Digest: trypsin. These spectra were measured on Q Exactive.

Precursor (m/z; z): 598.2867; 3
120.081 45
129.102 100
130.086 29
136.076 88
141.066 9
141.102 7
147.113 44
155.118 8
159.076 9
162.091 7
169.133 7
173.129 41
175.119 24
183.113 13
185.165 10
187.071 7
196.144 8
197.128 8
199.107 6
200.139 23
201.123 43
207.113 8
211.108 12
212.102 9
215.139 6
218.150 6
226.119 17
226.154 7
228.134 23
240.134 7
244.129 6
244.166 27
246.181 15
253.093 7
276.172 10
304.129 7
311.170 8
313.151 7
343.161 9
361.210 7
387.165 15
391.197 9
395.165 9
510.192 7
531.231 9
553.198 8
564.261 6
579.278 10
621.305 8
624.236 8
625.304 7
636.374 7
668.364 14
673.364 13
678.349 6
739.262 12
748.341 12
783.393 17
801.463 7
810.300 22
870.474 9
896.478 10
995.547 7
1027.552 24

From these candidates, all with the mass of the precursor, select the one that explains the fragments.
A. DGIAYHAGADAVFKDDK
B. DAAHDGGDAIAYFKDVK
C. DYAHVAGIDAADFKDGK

DAAHDGGDAIAYFKDVK, listed as B. Matched b and y ions by option: 1 for A, 11 for B and 1 for C.

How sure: 0.99
Identified fragments:
imm. F	120.081
y1-H2O	129.102
y1-NH3	130.086
imm. Y	136.076
y1	147.113
a2	159.076
b2	187.071
y2	246.181
y3	361.210
internal FKD	391.197
b4	395.165
b5	510.192
b7	624.236
y5	636.374
b8	739.262
b9	810.300
y7	870.474